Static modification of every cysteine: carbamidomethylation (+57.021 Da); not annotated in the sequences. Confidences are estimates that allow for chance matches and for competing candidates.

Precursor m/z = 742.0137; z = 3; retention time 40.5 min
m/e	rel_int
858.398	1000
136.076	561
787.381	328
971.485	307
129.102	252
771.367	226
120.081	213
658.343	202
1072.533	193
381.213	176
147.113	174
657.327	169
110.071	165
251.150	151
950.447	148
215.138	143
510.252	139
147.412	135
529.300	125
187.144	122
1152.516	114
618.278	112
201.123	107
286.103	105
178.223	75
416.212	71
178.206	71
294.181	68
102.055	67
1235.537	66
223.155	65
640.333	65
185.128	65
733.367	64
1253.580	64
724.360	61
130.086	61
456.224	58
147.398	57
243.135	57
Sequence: TGKEIEEYSDTLSNFESFK [0.99]
Modifications: none | Elemental formula: C98H146N22O37 | Theoretical neutral mass: 2223.0219 Da | Intensity explained: 82% | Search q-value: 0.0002 | Peptide ends: one end was not made by the enzyme | Order taken from the database: T1-E4, S9-D10
Matched peaks:
y(1) +K	147.113
y(2) +F	294.181
y(3) +S	381.213
y(4) +E	510.252
y(5) +F	657.327
y(6) +N	771.367
y(7) +S	858.398
y(8) +L	971.485
y(9) +T	1072.533
b(4)	416.212
b(5) +I	529.300
b(6) +E	658.343
b(7) +E	787.381
b(8) +Y	950.447
b(10) +SD	1152.516
y(1)-H2O	129.102
y(1)-NH3	130.086
b(6)-H2O	640.333
b(11)-H2O	1235.537
b(11)-H2O++	618.278
int. TL-CO	187.144
int. LS	201.123
int. TL	215.138
int. EI	243.135
immonium E	102.055
immonium F	120.081
immonium Y	136.076

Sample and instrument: Recorded for this sample: run type: standard; material: synthetic tryptic peptide pool. Recorded with HCD fragmentation (instrument: Orbitrap Fusion ETD). No biological sample was used; the peptides were synthesised.